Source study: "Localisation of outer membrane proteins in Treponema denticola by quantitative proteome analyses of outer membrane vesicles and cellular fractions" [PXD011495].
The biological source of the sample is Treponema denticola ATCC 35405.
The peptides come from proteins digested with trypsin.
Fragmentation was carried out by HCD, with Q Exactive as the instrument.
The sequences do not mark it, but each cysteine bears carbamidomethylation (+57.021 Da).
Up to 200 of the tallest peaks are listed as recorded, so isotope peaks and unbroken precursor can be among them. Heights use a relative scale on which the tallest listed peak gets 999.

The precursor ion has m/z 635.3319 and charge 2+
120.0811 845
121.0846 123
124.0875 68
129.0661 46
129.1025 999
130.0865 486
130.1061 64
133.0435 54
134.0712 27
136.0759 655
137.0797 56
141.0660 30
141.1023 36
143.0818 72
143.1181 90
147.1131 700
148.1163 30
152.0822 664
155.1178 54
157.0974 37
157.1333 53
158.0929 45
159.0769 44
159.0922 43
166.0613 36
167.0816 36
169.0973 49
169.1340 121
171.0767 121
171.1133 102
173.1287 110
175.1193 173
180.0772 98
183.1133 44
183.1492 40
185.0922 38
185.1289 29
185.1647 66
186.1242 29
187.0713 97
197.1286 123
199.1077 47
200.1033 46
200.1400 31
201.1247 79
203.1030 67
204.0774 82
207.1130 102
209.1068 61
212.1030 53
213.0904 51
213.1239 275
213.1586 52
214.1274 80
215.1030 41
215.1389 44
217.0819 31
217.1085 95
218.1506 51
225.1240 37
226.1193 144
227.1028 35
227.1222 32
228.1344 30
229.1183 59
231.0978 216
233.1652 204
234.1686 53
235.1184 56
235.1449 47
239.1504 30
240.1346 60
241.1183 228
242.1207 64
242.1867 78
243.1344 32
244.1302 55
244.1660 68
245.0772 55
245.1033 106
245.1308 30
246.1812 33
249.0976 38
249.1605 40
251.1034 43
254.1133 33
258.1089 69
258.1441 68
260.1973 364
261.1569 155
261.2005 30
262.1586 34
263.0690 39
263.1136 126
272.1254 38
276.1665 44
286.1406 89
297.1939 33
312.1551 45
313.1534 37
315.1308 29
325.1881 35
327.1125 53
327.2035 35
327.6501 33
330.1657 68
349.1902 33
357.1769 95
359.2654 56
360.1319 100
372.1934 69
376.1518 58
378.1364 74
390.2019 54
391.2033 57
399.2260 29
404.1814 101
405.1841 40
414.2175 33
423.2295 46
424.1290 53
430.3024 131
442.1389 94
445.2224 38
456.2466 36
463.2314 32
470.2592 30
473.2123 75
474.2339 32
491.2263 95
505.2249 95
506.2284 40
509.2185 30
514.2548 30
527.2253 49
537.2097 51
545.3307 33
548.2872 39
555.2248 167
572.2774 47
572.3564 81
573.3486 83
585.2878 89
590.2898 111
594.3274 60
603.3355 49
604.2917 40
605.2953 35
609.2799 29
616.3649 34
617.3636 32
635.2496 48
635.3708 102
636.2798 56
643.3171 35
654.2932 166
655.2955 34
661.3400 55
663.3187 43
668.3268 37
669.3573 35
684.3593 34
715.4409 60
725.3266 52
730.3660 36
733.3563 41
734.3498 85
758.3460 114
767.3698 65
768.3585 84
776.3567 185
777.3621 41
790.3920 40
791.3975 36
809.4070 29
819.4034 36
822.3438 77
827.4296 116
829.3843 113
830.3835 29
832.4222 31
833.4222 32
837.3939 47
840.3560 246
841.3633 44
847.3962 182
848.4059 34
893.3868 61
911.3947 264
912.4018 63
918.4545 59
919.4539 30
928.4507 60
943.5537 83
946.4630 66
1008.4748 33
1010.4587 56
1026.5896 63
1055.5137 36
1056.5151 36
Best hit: [+42.0106]-HM[+15.9949]DIVADAVIK
Probability correct: 90%
Mass error: +4.5 ppm
Intensity explained: 39%
From protein: Tyrosine phenol-lyase (tpl, Q73NN4)
Species: Treponema denticola
Order not shown by the fragments: none
Fragment matches: y1 (147.11) | y2 (260.20) | y3 (359.27) | y4 (430.30) | y5 (545.33) | y6 (616.36) | y7 (715.44) | y9 (943.55) | b1 (180.08) | b2 (327.11) | b3 (442.14) | b4 (555.22) | b5 (654.29) | b5(2+) (327.65) | b6 (725.33) | b7 (840.36) | b8 (911.39) | b9 (1010.46) | y1-18 (129.10) | y1-17 (130.09) | y2-18 (242.19) | y10-64 (1026.59) | b2-64 (263.11) | b3-18 (424.13) | b4-64 (491.23) | b4-18 (537.21) | b5-64 (590.29) | b7-64 (776.36) | b7-18 (822.34) | b8-64 (847.40) | b8-18 (893.39) | b9-64 (946.46) | a1 (152.08) | a4 (527.23) | internal ADA (258.11) | internal VAD (286.14) | internal VADA (357.18) | internal M[+15.9949]DI (376.15) | internal DIVA (399.23) | y1-18 M+1 (130.11) | y1 M+1 (148.12) | y2 M+1 (261.20) | b5 M+1 (655.30) | b7-64 M+1 (777.36) | b7 M+1 (841.36) | b8-64 M+1 (848.41) | b8 M+1 (912.40)